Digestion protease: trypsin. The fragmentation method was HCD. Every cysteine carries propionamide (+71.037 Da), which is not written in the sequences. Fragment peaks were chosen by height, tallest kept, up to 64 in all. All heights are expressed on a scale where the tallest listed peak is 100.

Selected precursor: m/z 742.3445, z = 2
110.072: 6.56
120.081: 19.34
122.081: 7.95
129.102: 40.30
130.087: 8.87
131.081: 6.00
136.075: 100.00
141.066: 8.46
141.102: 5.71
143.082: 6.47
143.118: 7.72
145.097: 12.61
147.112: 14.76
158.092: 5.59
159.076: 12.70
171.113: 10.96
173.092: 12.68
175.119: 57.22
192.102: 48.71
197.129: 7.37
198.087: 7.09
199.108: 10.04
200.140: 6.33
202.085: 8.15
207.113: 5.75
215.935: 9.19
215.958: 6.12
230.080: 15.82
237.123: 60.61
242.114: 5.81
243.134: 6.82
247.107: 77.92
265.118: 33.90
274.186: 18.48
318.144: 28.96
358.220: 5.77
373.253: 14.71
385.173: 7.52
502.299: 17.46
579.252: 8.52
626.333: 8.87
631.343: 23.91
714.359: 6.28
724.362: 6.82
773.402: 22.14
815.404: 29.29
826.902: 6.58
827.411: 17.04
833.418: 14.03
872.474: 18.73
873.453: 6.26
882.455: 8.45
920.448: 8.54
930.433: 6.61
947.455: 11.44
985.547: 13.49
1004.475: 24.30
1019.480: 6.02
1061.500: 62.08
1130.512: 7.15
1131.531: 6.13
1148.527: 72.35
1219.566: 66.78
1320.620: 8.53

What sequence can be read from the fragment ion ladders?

The precursor, m/z 742.3445 with charge state 2+, has neutral mass 1482.674 Da.

y series (read from the C-terminus; start 19.018, water plus a proton):
y1 175.119: +156.101 = R
y2 274.186: +99.067 = V
y3 373.253: +99.067 = V
y4 502.299: +129.046 = E
y5 631.343: +129.044 = E
y? 833.418: +202.075 = perhaps A + M, or D + S (order unknown)
y? 947.455: +114.037 = N
y? 1004.475: +57.020 = G
y? 1061.500: +57.025 = G
y? 1148.527: +87.027 = S
y? 1219.566: +71.039 = A
y? 1320.620: +101.054 = T
Whole peptide (MH+) minus the last y ion: 163.06 = Y

These steps get as far as YTASGGN{202.075}EEVVR, leaving the gaps open.

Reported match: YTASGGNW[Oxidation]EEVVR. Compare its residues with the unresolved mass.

W[Oxidation] weighs 202.074, for the gap of 202.075.
Whole peptide: calculated 1482.674 Da, measured 1482.674.

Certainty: fairly high, 90%
Peaks accounted for: {"immonium Y": 136.075, "b2-18": 247.107, "y10": 1148.527, "y11": 1219.566, "y9": 1061.500, "a2": 237.123, "y1": 175.119, "b2": 265.118, "y6-18": 815.404, "b3-18": 318.144, "y8": 1004.475, "y5": 631.343, "y2": 274.186, "y4": 502.299, "y3": 373.253, "y6": 833.418, "internal-AS": 159.076, "internal-TA": 173.092, "internal-TA-28": 145.097, "y7": 947.455, "y12": 1320.620, "internal-AS-18": 141.066, "y10-18": 1130.512, "y7-17": 930.433, "internal-AS-28": 131.081, "y1-17": 158.092}